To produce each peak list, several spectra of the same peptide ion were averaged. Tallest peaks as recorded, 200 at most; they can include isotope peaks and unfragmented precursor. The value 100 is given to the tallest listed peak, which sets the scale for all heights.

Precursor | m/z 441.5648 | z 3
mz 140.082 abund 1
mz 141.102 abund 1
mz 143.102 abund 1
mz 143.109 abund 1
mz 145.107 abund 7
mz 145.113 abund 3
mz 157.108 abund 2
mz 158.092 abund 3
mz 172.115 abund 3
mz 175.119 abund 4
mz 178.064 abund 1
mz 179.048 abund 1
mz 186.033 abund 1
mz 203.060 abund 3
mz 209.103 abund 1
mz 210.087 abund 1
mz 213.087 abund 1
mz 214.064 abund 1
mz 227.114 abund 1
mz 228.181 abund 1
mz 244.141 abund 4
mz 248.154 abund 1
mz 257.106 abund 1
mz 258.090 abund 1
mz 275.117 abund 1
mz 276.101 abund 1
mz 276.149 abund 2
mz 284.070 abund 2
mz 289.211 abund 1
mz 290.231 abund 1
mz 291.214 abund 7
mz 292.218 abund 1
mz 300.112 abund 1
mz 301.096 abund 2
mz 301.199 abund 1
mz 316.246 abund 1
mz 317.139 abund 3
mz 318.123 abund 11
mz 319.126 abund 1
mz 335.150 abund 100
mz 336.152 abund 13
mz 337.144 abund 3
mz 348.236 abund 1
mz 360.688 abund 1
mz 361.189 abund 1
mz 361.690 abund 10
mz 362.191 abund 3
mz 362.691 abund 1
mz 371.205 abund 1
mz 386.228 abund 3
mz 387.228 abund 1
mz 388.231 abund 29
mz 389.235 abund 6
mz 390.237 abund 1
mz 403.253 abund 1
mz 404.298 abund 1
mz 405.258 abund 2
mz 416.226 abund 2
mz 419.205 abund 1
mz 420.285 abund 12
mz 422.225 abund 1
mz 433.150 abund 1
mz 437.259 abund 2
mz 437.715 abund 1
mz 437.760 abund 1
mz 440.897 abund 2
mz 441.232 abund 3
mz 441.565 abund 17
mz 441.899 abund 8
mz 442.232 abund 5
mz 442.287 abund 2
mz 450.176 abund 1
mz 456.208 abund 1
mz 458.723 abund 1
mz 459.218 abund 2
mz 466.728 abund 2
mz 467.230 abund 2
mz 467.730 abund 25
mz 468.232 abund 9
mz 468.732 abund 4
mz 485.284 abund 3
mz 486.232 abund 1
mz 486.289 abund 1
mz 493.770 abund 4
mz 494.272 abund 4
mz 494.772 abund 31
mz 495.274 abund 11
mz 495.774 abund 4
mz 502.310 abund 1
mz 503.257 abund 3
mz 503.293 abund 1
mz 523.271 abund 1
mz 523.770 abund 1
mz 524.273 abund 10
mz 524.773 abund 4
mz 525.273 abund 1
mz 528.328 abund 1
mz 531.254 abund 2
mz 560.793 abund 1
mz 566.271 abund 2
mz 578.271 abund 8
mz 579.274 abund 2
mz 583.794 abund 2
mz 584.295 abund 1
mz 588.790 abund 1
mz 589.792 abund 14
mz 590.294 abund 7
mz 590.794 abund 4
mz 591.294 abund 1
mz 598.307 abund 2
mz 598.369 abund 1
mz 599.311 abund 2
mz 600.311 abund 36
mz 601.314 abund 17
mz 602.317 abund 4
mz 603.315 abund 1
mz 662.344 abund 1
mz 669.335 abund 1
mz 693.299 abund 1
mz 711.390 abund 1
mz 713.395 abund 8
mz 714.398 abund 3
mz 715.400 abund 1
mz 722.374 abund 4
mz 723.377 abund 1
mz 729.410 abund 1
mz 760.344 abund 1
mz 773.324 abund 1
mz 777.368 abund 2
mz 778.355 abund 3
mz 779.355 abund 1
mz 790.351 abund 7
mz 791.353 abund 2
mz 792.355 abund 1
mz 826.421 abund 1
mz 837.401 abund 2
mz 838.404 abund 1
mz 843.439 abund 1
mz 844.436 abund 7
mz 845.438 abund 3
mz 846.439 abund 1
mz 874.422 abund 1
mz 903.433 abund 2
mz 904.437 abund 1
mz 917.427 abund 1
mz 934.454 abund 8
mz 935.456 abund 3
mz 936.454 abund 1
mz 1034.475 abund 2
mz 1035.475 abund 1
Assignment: [iTRAQ4plex]-MLPDK[iTRAQ4plex]DC[Carbamidomethyl]R
Match probability: 0.99
Next best: n/a
Formula: C49[13C]6H95N15[15N]2O16S2
Labelled peaks:
- 145.107: whole tag
- 157.108: y1-H2O
- 158.092: y1-NH3
- 175.119: y1
- 213.087: int(PD)
- 248.154: a1
- 276.149: b1
- 317.139: y2-H2O
- 318.123: y2-NH3
- 319.126: y2-NH3 M+1
- 335.150: y2
- 336.152: y2 M+1
- 361.690: y4++
- 362.191: y4++ M+1
- 362.691: y4++ M+2
- 388.231: int(DK[iTRAQ4plex])
- 389.235: int(DK[iTRAQ4plex]) M+1
- 390.237: int(DK[iTRAQ4plex]) M+2
- 419.205: y5++
- 433.150: y3-NH3
- 437.259: b5++
- 437.760: b5++ M+1
- 441.565: parent+++
- 441.899: parent+++ M+1
- 442.232: parent+++ M+2
- 450.176: y3
- 458.723: y6-H2O++
- 459.218: y6-NH3++
- 467.730: y6++
- 468.232: y6++ M+1
- 468.732: y6++ M+2
- 485.284: int(PDK[iTRAQ4plex])
- 486.289: int(PDK[iTRAQ4plex]) M+1
- 494.772: b6++
- 495.274: b6++ M+1
- 495.774: b6++ M+2
- 503.257: int(DK[iTRAQ4plex]D)
- 524.273: y7++
- 524.773: y7++ M+1
- 525.273: y7++ M+2
- 566.271: b7-NH3++
- 598.369: int(LPDK[iTRAQ4plex])
- 600.311: int(PDK[iTRAQ4plex]D)
- 601.314: int(PDK[iTRAQ4plex]D) M+1
- 602.317: int(PDK[iTRAQ4plex]D) M+2
- 603.315: int(PDK[iTRAQ4plex]D) M+3
- 722.374: y4
- 723.377: y4 M+1
- 760.344: int(PDK[iTRAQ4plex]DC[Carbamidomethyl])
- 837.401: y5
- 838.404: y5 M+1
- 917.427: y6-NH3
- 934.454: y6
- 935.456: y6 M+1
- 936.454: y6 M+2

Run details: Sample from Plasmodium falciparum. Frag. method: HCD.